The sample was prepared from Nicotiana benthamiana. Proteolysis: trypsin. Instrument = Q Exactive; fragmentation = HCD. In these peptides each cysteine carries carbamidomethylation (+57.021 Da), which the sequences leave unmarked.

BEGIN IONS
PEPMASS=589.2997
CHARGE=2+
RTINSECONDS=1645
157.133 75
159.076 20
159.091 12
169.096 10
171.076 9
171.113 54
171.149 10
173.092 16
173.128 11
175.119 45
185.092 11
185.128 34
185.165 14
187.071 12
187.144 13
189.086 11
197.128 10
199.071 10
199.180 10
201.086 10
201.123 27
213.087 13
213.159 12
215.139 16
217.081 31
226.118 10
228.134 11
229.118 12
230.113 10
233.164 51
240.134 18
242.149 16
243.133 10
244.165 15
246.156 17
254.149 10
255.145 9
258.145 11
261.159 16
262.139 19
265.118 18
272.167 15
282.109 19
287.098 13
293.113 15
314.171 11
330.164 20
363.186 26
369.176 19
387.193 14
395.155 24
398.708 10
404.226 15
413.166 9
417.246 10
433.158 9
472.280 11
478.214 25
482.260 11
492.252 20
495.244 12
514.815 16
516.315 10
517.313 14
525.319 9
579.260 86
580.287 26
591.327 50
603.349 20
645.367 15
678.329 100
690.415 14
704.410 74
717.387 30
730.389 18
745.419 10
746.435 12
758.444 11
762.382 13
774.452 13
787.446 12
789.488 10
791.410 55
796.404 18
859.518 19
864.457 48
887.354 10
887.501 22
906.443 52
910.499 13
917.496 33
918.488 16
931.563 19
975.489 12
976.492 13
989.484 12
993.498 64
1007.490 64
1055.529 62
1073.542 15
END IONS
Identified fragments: y2 +DK at 262.139; y3 +T at 363.186; y4 +D at 478.214; y5 +T at 579.260; y6 +V at 678.329; y7 +L at 791.410; y8 +D at 906.443; y9 +T at 1007.490; b2 +GL at 171.113; b4 +TD at 387.193; y9-H2O at 989.484; y9-H2O 2+ at 495.244; b3-H2O at 254.149; b4-H2O at 369.176; b5-H2O at 482.260; a3 at 244.165; prec-H2O 2+ at 580.287; internal LTD at 330.164; internal TDTD at 433.158
Proposed sequence: GLTDLVTDTDK
P(correct): 0.99
Runners-up: none
PTMs: none
Elemental formula: C49H84N12O21
Monoisotopic mass: 1176.5874 Da
Backbone bonds with an ion: 8 of 10
Order taken from the database: G1-L2, D10-K11